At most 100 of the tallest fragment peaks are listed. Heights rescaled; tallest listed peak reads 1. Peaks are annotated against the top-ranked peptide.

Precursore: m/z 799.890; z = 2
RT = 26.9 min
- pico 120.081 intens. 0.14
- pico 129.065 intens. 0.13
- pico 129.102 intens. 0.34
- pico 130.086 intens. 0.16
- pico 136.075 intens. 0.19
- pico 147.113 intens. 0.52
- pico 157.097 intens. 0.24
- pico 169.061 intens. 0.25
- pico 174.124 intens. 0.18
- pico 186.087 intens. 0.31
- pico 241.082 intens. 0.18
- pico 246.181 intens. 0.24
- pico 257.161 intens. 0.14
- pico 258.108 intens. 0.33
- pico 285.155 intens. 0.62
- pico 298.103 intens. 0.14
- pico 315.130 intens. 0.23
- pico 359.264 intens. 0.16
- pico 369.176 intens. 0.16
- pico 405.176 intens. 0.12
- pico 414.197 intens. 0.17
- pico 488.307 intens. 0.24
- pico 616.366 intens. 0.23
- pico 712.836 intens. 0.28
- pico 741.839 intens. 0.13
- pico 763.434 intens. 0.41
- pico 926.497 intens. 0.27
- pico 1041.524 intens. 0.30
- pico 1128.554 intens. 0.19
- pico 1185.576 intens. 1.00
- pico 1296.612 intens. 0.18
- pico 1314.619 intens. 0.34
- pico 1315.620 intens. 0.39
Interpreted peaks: y1 147.113, y2 246.181, y3 359.264, y4 488.307, y5 616.366, y6 763.434, y7 926.497, y8 1041.524, y9 1128.554, y10 1185.576, y11 1314.619, b2 157.097, b3 285.155, b4 414.197, y1-NH3 130.086, y11-H2O 1296.612, y12-H2O²⁺ 712.836, y13-NH3²⁺ 741.839, a2 129.102, a3 257.161, GQ internal 186.087, QE internal 258.108, GQE internal 315.130, FQE internal 405.176, imm. F 120.081, imm. Y 136.075, y11 13C 1315.620
Top hit: VGQEGSDYFQELVK
P(correct): 99%
Chemical formula: C71H107N17O25 | Matched intensity: 88% | Residues whose order the peaks leave open: V1-G2

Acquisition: Experimental condition: material: biological traces on historical clothing; extract: SDS-PAGE single band, trypsin digest. The protease here was trypsin. The instrument was Orbitrap Astral.